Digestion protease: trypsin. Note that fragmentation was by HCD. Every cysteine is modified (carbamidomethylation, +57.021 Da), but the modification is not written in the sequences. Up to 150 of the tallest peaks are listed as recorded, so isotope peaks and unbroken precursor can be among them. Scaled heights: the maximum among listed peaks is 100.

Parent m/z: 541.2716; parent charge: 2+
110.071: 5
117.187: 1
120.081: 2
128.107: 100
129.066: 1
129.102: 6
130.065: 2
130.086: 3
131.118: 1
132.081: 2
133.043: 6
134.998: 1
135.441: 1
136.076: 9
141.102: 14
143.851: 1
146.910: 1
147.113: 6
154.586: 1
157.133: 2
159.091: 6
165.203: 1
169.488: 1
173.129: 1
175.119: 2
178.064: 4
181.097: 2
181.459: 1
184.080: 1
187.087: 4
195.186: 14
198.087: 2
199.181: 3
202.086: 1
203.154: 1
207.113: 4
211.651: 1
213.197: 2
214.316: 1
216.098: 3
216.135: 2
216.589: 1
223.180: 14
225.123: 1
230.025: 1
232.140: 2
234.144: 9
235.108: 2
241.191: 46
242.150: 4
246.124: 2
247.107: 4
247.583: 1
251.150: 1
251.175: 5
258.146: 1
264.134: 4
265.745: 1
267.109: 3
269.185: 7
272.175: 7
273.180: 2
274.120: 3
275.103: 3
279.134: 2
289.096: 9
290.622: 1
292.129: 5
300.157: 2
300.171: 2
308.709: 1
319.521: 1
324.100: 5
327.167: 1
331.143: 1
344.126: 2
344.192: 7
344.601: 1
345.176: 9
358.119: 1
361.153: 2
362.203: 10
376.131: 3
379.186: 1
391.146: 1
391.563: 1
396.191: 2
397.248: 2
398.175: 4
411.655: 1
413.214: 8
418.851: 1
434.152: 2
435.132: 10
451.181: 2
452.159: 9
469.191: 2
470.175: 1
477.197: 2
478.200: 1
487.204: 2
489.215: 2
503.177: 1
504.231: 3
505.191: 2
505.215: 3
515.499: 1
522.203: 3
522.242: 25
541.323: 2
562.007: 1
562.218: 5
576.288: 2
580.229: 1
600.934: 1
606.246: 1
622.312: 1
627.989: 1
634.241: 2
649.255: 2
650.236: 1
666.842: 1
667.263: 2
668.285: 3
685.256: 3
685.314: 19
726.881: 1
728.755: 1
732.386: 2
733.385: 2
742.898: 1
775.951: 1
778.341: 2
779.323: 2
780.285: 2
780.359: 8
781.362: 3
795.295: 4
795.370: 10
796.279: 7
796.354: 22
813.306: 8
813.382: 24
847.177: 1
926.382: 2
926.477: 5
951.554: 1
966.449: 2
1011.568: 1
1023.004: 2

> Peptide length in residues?
Length: 8 residues.

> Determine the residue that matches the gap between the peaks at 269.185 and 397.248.
Measured gap 128.063 versus residue mass 128.059: a match to glutamine (Q).

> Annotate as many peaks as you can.
y1 = 147.113 | y2 = 234.144 | y3 = 362.203 | y4 = 522.242 | b2 = 269.185 | b3 = 397.248 | y1-H2O = 129.102 | y1-NH3 = 130.086 | y2-H2O = 216.135 | y3-H2O = 344.192 | y3-NH3 = 345.176 | y4-H2O = 504.231 | y4-NH3 = 505.215 | y6-H2O 2+ = 398.175 | b2-H2O = 251.175 | a1 = 128.107 | a2 = 241.191 | internal-QS-H2O = 198.087 | internal-QS = 216.098 | internal-IQ = 242.150 | internal-QY-CO = 264.134 | internal-CQ = 289.096 | internal-QY = 292.129 | internal-YC = 324.100 | internal-CQS-H2O = 358.119 | internal-CQS = 376.131 | internal-QYC = 452.159 | C(cam) immonium = 133.043 | Y immonium = 136.076

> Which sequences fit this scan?
[Acetyl]-LIQYCQSK
Confidence: high, 99%

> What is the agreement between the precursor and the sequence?
m/z (calc) = 541.2710; error = +1.2 ppm.

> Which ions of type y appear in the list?
y1, y2, y3 and y4.